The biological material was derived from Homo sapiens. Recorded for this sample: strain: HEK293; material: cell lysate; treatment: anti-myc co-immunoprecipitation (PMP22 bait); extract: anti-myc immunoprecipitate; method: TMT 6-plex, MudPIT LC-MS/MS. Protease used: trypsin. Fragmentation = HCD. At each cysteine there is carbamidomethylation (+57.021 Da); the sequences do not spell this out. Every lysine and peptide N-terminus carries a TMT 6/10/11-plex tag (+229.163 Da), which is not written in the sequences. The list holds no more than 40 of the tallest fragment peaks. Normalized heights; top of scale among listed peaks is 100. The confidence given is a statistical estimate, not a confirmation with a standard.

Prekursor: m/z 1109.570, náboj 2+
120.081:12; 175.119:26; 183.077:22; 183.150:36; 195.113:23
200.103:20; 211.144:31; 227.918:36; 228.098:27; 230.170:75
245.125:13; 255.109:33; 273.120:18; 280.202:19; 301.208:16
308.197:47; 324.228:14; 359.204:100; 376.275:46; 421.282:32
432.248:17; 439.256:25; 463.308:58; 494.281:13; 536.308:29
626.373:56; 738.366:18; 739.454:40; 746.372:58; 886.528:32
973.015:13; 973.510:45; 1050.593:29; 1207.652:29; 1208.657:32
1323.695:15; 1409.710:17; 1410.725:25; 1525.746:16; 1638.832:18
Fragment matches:
ion	m/z
y1	175.119
cleaved tag	230.170
y2-NH3	245.125
b1	301.208
y3	359.204
b2	432.248
b5	746.372
Sequence: AMQADISQAAQILSSDPSR (prob. 90%)
Mods: only the fixed ones | Calculated mass: 2217.1262 Da | Order taken from the database: Q3-D5, I6-D16, P17-S18